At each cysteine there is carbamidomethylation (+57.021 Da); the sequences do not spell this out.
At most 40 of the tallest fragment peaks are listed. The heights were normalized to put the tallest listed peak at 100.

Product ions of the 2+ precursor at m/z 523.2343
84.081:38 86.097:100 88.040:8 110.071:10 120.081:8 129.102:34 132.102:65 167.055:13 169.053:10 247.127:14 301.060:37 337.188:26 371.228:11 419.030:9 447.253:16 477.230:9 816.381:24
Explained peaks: 132.10 [y1], 247.13 [y2], 371.23 [b3], 816.38 [b7-H3PO4], 84.08 [Imm-K-NH3], 86.10 [Imm-L/I], 88.04 [Imm-D], 120.08 [Imm-F]
First choice: KEINS[Phospho]FDL (confidence 0.90)
Theoretical neutral mass: 1044.4529 Da
Precursor mass error: +1.1 ppm
Matched intensity: 62%
Cleavages seen: 3 of 7
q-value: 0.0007
Protein match: SH3 domain-containing protein (pix-1, Q21430)
Location: 639-646
Protein's organism: Caenorhabditis elegans
Precursor neutral mass: 1044.454 Da
Stretches of unproven order: K1-I3, N4-F6

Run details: In terms of species, the sample is from Caenorhabditis elegans. Proteolysis: trypsin. Acquired on Q Exactive HF with HCD.